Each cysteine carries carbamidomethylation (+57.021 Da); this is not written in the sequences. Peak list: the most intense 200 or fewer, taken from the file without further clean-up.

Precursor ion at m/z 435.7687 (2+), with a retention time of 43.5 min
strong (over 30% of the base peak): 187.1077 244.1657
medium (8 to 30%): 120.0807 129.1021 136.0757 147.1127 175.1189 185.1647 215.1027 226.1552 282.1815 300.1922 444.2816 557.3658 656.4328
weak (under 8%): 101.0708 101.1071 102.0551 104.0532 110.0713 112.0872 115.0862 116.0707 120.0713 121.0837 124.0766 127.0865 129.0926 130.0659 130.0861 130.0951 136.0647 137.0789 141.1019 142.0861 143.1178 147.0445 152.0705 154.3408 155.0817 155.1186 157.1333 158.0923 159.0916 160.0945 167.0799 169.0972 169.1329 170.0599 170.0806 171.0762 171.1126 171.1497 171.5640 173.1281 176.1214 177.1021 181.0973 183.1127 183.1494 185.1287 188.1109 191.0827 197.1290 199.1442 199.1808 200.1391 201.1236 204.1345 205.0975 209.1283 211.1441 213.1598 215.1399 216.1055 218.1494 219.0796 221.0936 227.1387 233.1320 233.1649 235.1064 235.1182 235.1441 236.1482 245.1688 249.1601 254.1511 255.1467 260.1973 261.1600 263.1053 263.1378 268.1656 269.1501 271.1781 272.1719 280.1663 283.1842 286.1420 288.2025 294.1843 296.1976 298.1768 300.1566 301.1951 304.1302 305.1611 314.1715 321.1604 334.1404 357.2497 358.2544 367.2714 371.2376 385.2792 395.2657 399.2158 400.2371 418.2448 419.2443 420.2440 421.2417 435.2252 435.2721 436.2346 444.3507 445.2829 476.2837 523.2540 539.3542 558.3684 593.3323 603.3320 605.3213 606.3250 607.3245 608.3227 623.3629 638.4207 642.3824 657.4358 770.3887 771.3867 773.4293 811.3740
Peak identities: 147.1127 y1 +K, 244.1657 y2 +P, 357.2497 y3 +L, 444.2816 y4 +S, 557.3658 y5 +L, 656.4328 y6 +V, 215.1027 b2 +DV, 314.1715 b3 +V, 129.1021 y1-H2O, 130.0861 y1-NH3, 226.1552 y2-H2O, 227.1387 y2-NH3, 539.3542 y5-H2O, 638.4207 y6-H2O, 187.1077 a2, 171.1497 int VV-CO, 173.1281 int LS-CO, 183.1127 int LS-H2O, 183.1494 int LP-CO, 185.1647 int VL-CO, 199.1442 int VV, 201.1236 int LS, 211.1441 int LP, 213.1598 int VL, 280.1663 int SLP-H2O, 282.1815 int VLS-H2O, 298.1768 int SLP, 300.1922 int VLS, 101.1071 K immonium, 188.1109 a2 13C, 216.1055 b2 13C, 245.1688 y2 13C, 283.1842 int VLS-H2O 13C, 301.1951 int VLS 13C, 358.2544 y3 13C, 445.2829 y4 13C, 558.3684 y5 13C, 657.4358 y6 13C
Best candidate: DVVLSLPK
Confidence: 0.99
Modified residues: none | Chemical formula: C40H71N9O12 | Calculated monoisotopic mass: 869.5222 Da | Precursor error: +0.7 ppm | Share of listed intensity explained: 66% | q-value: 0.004 | Precursor neutral mass: 869.523 Da | Order taken from the database: D1-V2

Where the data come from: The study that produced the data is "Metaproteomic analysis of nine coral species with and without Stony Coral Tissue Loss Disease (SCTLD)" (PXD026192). Experimental condition: organism: Meandrina meandrites; material: coral nubbin (tissue with skeleton). Protease for the digest: trypsin. The instrument used was Orbitrap Fusion Lumos.